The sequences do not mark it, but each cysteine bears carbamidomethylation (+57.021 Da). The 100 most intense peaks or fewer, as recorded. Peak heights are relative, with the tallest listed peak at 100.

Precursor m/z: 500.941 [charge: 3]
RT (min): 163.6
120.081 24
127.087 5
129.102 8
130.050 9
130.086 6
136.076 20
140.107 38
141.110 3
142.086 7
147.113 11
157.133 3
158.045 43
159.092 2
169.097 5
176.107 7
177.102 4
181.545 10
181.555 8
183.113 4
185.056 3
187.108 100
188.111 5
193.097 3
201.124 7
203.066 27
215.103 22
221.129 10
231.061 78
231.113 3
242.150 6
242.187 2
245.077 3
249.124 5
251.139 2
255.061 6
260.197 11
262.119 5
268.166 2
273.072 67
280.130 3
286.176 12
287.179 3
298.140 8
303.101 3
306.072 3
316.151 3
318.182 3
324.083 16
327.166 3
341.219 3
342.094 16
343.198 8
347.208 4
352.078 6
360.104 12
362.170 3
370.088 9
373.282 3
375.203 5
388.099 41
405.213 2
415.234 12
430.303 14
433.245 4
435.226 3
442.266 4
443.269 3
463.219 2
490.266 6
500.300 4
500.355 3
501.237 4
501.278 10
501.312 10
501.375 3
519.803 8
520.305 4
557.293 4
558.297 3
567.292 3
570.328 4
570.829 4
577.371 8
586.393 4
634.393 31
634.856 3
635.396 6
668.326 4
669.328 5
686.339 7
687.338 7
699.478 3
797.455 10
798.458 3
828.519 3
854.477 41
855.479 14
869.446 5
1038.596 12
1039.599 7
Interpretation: DVFTK(prop)GYGFGLIK, probability 90%
Modified residues: propionylation on K5 | Molecular formula: C73H109N15O19 | Bonds covered: 11 of 12 | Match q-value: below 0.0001 | From protein: Non-selective voltage-gated ion channel VDAC1 (VDAC1, P21796) | Location: 16-28 | Neutral mass: 1499.801 Da
Annotation:
120.081: imm. F
129.102: y1-18
130.086: y1-17
136.076: imm. Y
147.113: y1
187.108: a2
188.111: a2 iso1
215.103: b2
242.187: y2-18
260.197: y2
262.119: int GFG
318.182: int FGL
343.198: int TK(prop)G
362.170: b3
373.282: y3
375.203: int GFGL
405.213: int K(prop)GY
415.234: int FTK(prop)-18
430.303: y4
433.245: int FTK(prop)
435.226: a4
463.219: b4
490.266: int FTK(prop)G
519.803: y9^2
520.305: y9^2 iso1
570.328: y10^2
570.829: y10^2 iso1
577.371: y5
634.393: y6
634.856: y11-18^2
635.396: y6 iso1
797.455: y7
798.458: y7 iso1
854.477: y8
855.479: y8 iso1
1038.596: y9
1039.599: y9 iso1

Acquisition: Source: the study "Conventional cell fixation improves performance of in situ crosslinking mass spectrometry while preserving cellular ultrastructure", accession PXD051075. The study covers Escherichia coli and Homo sapiens. The sample: strain: A549; material: cells; treatment: no fixation; dose: 1 mM labeling reagent; time: 30 min labeling; medium: Ham's F-12K with 10% FBS. Peptides were produced with trypsin as the protease. The fragmentation method was HCD, and the measurements were made on Orbitrap Eclipse.